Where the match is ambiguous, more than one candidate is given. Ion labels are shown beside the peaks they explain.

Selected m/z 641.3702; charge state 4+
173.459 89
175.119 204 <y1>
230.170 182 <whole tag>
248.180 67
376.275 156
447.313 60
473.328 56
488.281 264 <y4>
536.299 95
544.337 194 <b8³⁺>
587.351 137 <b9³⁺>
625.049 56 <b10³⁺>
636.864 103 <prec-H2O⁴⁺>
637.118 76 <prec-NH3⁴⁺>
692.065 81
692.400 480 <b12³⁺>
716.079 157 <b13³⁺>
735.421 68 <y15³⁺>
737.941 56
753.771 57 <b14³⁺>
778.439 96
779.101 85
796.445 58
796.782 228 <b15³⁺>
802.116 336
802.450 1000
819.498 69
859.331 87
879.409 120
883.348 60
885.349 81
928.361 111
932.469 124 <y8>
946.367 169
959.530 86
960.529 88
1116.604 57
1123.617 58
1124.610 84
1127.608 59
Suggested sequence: (tmt)-ELK(tmt)EISK(tmt)DEISDALER
How sure: probable, 95%
PTMs: a TMT 6/10/11-plex tag on the N-terminus, a TMT 6/10/11-plex tag on K3 and a TMT 6/10/11-plex tag on K7
Formula: C103[13C]12H195N24[15N]3O37
Intensity explained: 41%
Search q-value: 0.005

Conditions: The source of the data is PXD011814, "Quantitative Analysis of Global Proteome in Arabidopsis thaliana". The sample derives from Arabidopsis thaliana. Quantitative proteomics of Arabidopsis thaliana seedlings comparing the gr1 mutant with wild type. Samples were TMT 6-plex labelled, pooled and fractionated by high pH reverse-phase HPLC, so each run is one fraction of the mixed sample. Protein digestion was performed with trypsin. Instrument used: Q Exactive. Fragmentation used: HCD.